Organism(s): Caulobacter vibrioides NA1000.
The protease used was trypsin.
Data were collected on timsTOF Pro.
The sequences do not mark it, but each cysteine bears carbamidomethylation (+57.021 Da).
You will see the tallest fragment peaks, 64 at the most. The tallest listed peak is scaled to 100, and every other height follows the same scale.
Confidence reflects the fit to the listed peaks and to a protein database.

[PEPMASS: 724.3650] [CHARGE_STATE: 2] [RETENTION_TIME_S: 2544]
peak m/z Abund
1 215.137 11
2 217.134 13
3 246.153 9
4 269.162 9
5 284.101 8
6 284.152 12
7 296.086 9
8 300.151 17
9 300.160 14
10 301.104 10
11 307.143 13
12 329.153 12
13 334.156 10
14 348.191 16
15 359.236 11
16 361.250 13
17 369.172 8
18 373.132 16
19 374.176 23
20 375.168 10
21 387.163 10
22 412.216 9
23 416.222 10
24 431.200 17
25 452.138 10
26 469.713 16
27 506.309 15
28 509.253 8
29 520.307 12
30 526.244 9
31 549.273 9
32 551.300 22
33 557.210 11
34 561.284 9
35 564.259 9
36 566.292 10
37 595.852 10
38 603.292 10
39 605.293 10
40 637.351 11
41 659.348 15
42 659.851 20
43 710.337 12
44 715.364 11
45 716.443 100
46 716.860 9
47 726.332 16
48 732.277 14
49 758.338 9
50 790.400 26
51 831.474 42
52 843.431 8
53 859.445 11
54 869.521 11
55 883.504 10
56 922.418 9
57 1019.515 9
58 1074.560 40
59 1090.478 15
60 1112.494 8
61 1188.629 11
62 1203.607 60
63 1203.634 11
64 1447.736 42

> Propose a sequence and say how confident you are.
MLEGGEDPLFIAR [0.99]

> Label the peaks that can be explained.
246.153,y2
359.236,y3
506.309,y4
716.443,y6
831.474,y7
1074.560,y10
1203.607,y11
374.176,b3
431.200,b4
732.277,b7
217.134,a2
715.364,precursor-H2O++
1447.736,precursor

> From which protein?
Replication-associated recombination protein A (CCNA_01342, A0A0H3C719), residues 273 to 285.

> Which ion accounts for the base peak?
You are looking at y6 at m/z 716.443, which corresponds to the last 6 residues (PLFIAR), charge 1+.